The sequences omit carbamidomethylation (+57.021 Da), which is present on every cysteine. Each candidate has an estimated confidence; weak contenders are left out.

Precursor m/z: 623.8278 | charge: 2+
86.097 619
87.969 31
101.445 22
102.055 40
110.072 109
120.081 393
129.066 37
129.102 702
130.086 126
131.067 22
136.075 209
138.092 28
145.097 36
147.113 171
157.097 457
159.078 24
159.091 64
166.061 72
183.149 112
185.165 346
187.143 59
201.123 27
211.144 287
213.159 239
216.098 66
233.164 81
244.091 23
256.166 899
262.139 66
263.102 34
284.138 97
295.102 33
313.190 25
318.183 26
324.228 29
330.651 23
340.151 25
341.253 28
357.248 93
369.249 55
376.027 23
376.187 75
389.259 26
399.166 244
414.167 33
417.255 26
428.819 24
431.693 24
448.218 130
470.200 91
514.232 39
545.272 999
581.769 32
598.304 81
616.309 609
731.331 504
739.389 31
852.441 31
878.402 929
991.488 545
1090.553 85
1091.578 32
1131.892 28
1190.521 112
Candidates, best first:
1. GVVLFDAPWDK	0.99
Formula: C60H87N13O16
Precursor error: +1.3 ppm
Explained intensity: 81%
Bond coverage: 9 of 10
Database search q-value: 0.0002
Observed mass: 1245.641 Da
Annotation:
545.272: y4
878.402: y7
256.166: b3
129.102: a2
86.097: L/I immonium
616.309: y5
991.488: y8
731.331: y6
157.097: b2
120.081: F immonium
185.165: internal VL-CO
399.166: internal PWD
213.159: internal VL
147.113: y1
448.218: y3
130.086: y1-NH3
284.138: internal PW
470.200: internal DAPW
1090.553: y9
598.304: y5-H2O
376.187: internal LFD
262.139: y2
159.091: W immonium
369.249: b4
263.102: internal FD
341.253: a4

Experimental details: Sample organism: Flavobacterium johnsoniae. The sample: strain: CJ1827 (streptomycin-resistant derivative of ATCC 17061); material: cell lysate; medium: Casitone Yeast Extract (CYE); extract: anti-GFP co-immunoprecipitation after DSSO cross-linking. Digest: trypsin. Analysis was carried out on Q Exactive Plus. Processing: isotope clusters collapsed and converted to charge 1; other peaks left as measured.